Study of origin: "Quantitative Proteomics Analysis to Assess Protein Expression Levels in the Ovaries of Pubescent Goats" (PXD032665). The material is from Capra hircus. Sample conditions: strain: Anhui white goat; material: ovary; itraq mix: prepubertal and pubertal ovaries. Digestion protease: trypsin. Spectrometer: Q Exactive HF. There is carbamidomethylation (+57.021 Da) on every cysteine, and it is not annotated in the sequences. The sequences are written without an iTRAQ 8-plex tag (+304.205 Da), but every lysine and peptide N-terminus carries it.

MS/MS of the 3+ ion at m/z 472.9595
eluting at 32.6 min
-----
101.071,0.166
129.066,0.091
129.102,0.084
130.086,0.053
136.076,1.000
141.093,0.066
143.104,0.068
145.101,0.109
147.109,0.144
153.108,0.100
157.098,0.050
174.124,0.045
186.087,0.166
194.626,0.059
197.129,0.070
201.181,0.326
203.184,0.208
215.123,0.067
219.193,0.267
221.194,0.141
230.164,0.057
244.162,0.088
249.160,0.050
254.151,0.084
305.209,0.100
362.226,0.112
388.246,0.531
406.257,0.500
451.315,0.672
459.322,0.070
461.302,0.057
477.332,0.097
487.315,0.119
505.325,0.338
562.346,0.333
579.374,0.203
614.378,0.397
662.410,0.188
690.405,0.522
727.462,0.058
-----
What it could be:
1. TVGQLYK (confidence 0.99)
PTMs: only the fixed ones | Monoisotopic mass: 1415.8598 Da | Precursor mass error: -2.2 ppm | Matched intensity: 61% | Cleavages seen: 6 of 6 | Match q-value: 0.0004 | Neutral mass: 1415.857 Da | Stretches of unproven order: none
Ions assigned:
-----
101.071,0.166 = Imm-Q
129.066,0.091 = ?
129.102,0.084 = internal-VG-CO
130.086,0.053 = ?
136.076,1.000 = Imm-Y
141.093,0.066 = ?
143.104,0.068 = ?
145.101,0.109 = ?
147.109,0.144 = ?
153.108,0.100 = ?
157.098,0.050 = internal-VG
174.124,0.045 = ?
186.087,0.166 = internal-GQ
194.626,0.059 = ?
197.129,0.070 = ?
201.181,0.326 = ?
203.184,0.208 = ?
215.123,0.067 = ?
219.193,0.267 = ?
221.194,0.141 = ?
230.164,0.057 = ?
244.162,0.088 = ?
249.160,0.050 = ?
254.151,0.084 = ?
305.209,0.100 = tag ion
362.226,0.112 = ?
388.246,0.531 = ?
406.257,0.500 = b(1)
451.315,0.672 = y(1)
459.322,0.070 = ?
461.302,0.057 = ?
477.332,0.097 = a(2)
487.315,0.119 = b(2)-H2O
505.325,0.338 = b(2)
562.346,0.333 = b(3)
579.374,0.203 = ?
614.378,0.397 = y(2)
662.410,0.188 = a(4)
690.405,0.522 = b(4)
727.462,0.058 = y(3)
-----